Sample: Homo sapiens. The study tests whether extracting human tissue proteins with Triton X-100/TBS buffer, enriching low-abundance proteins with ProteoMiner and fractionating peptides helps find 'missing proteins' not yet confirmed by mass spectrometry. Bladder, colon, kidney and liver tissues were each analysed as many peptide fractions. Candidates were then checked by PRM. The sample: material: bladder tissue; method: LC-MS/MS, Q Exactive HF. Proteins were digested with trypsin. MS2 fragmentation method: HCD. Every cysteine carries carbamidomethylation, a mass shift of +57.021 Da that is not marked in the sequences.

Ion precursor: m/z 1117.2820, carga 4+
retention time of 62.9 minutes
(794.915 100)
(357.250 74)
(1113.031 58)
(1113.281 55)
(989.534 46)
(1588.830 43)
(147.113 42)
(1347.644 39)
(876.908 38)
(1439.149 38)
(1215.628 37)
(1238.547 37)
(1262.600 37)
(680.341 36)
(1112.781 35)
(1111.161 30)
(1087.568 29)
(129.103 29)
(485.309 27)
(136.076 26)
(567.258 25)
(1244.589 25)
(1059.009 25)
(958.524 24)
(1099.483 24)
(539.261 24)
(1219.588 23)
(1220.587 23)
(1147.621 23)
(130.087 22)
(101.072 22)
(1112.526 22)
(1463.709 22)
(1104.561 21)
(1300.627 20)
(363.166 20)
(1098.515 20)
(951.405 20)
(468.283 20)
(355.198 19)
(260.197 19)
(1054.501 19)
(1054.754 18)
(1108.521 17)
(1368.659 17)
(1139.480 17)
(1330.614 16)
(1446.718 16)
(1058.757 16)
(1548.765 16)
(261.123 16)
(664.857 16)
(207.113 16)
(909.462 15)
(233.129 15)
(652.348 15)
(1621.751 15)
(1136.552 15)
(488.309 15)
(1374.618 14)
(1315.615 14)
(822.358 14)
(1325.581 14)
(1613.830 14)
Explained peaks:
  101.072 immonium Q
  129.103 y1-H2O
  130.087 y1-NH3
  136.076 immonium Y
  147.113 y1
  207.113 a2
  233.129 int. PY-CO
  260.197 y2
  261.123 int. PY
  355.198 int. PEK
  357.250 y3
  363.166 b3
  468.283 y5-NH3
  485.309 y5
  539.261 a5
  567.258 b5
  652.348 a6
  664.857 y12^2
  680.341 b6
  794.915 y14^2
  958.524 y9
  1087.568 y10
  1112.526 parent-H2O^4
  1112.781 parent-NH3^4
  1113.031 parent-NH3^4 isotope
  1113.281 parent-NH3^4 2nd isotope
  1136.552 b20^2
  1147.621 b10
  1215.628 y11
  1244.589 b22^2
  1262.600 y33^3
  1374.618 b24^2
  1439.149 b25^2
  1588.830 y14
Interpretation: YAQGFLPEKLPQQDHTTTTDSEMEEPYLQESKEEGAPLK with an M+1 precursor, 0.90
Organism: Homo sapiens
Residues the ladder does not order: Y1-Q3, G4-F5, P7-L10, P11-D20, S21-E22, M23-E24, P26-Y27, S31-E34, G35-A36